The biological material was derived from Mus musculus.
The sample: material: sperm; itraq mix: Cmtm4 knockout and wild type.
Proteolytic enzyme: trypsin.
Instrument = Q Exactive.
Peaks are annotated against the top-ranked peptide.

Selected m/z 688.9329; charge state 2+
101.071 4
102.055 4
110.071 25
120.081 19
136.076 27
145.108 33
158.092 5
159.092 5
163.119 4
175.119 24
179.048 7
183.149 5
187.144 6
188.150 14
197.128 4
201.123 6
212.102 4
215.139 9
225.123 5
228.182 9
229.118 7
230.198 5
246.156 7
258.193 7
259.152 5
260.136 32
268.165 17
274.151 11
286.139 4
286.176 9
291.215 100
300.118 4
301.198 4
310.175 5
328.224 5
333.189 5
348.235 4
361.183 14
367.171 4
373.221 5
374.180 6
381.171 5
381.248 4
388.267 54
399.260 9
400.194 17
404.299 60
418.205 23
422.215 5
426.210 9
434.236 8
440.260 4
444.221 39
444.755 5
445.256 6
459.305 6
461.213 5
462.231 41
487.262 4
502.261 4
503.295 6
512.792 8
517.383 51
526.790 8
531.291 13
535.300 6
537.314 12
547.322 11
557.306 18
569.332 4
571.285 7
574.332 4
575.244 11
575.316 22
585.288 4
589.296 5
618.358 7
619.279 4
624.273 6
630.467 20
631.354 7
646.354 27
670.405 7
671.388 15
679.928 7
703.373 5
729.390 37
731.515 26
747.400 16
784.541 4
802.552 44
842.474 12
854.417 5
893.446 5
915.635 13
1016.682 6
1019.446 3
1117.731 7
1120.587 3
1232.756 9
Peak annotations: 291.215 y1; 404.299 y2; 517.383 y3; 802.552 y6; 462.231 b3; 444.221 b3-18; 729.390 b6-18; 145.108 intact tag; 260.136 b1; 646.354 b5; 731.515 y5; 575.316 b4; 630.467 y4; 557.306 b4-18; 268.165 internal TIA-18; 747.400 b6; 361.183 b2; 915.635 y7; 842.474 b7-18; 547.322 a4; 399.260 internal IATI; 215.139 internal TI; 286.176 internal TIA; 434.236 a3; 679.928 parent-18^2; 1117.731 y9; 618.358 a5; 1016.682 y8; 187.144 internal TI-28; 333.189 a2; 328.224 internal TIL; 784.541 y6-18; 197.128 internal TI-18
Top candidate: (+144.10)-DTTIATILLK(+144.10)
Assignment confidence: 99%
Mass error: -1.3 ppm; Bonds covered: 9 of 9; Protein match: A-kinase anchor protein 3 (Akap3, O88987); Protein positions: 312-321; Protein's organism: Mus musculus